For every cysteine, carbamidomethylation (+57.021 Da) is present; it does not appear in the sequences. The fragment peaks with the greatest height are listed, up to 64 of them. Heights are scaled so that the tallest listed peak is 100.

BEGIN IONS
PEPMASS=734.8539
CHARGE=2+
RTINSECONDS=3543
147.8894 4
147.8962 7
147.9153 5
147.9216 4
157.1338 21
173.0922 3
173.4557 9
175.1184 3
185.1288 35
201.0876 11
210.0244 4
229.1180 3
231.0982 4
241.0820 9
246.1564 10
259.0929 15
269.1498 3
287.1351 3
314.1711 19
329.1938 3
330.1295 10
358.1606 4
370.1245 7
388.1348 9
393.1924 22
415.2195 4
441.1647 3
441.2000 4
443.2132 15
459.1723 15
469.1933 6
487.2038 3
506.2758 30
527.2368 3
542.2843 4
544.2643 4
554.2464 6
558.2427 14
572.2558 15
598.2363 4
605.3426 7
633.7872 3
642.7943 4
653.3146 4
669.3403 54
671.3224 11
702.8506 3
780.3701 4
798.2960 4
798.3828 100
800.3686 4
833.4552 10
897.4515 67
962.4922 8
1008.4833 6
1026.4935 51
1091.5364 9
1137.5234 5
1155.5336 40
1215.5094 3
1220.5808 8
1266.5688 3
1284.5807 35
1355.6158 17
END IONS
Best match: IAEEEVEYLM(+15.99)AR, 99%
Modifications: oxidation on M10
Chemical formula: C63H101N15O23S
Monoisotopic mass: 1467.6915 Da
Precursor error: +1.2 ppm
Order not shown by the fragments: none
Assignments:
157.1338  a2
173.0922  int AE-CO
175.1184  y1
185.1288  b2
201.0876  int AE
229.1180  int EV
231.0982  int EE-CO
241.0820  int EE-H2O
246.1564  y2
259.0929  int EE
314.1711  b3
329.1938  y3-CH4SO
330.1295  int AEE
358.1606  int EEV
370.1245  int EEE-H2O
388.1348  int EEE
393.1924  y3
415.2195  a4
443.2132  b4
459.1723  int AEEE
487.2038  int EEEV
506.2758  y4
544.2643  a5
554.2464  b5-H2O
572.2558  b5
605.3426  y5-CH4SO
633.7872  y10-H2O²⁺
642.7943  y10²⁺
653.3146  b6-H2O
669.3403  y5
671.3224  b6
702.8506  parent-CH4SO²⁺
780.3701  y6-H2O
798.3828  y6
800.3686  b7
833.4552  y7-CH4SO
897.4515  y7
962.4922  y8-CH4SO
1008.4833  y8-H2O
1026.4935  y8
1091.5364  y9-CH4SO
1137.5234  y9-H2O
1155.5336  y9
1220.5808  y10-CH4SO
1266.5688  y10-H2O
1284.5807  y10
1355.6158  y11

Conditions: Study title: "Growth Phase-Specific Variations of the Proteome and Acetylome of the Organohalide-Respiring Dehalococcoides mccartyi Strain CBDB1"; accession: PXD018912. Sample origin: Dehalococcoides mccartyi CBDB1. Recorded for this sample: strain: CBDB1; material: cells; medium: carbonate-buffered synthetic medium with acetate, hydrogen and 1,2,3-trichlorobenzene. The sample was digested using trypsin.